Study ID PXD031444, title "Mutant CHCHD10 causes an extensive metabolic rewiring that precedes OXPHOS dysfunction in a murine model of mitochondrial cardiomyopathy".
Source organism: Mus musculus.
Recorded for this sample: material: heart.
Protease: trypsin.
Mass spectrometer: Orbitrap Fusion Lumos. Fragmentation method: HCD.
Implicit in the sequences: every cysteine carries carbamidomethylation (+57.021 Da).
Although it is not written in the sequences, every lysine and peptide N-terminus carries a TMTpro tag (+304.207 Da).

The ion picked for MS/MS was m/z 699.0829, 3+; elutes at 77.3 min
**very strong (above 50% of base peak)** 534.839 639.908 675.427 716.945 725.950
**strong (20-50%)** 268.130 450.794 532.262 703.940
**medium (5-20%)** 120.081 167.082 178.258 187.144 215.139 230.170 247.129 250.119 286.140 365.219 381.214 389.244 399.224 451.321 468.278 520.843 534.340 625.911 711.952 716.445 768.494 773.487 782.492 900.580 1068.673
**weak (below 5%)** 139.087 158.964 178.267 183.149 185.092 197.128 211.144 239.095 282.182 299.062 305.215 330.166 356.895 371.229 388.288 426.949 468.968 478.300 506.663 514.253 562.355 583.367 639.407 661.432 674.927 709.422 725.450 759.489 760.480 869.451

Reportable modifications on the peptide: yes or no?
None.

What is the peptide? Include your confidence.
YKPAPLATLPSTLD
Match probability: 99%
Not ruled out: none

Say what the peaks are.
- b8-H2O 2+, 716.945
- b4 2+, 534.839
- b8 2+, 725.950
- b7 2+, 675.427
- b6 2+, 639.908
- internal-PST-H2O, 268.130
- b2 2+, 450.794
- y5, 532.262
- b9-H2O 2+, 773.487
- b9 2+, 782.492
- internal-PST, 286.140
- internal-TL-CO, 187.144
- b2, 900.580
- internal-TL, 215.139
- internal-PS-H2O, 167.082
- y2, 247.129
- b1, 468.278
- y12 3+, 399.224
- b4, 1068.673
- tag ion, 305.215
- internal-PL-CO, 183.149
- internal-PL, 211.144
- internal-PS, 185.092
- b5 2+, 583.367
- internal-APL, 282.182
- internal-TL-H2O, 197.128
- y5-H2O, 514.253
- y3-H2O, 330.166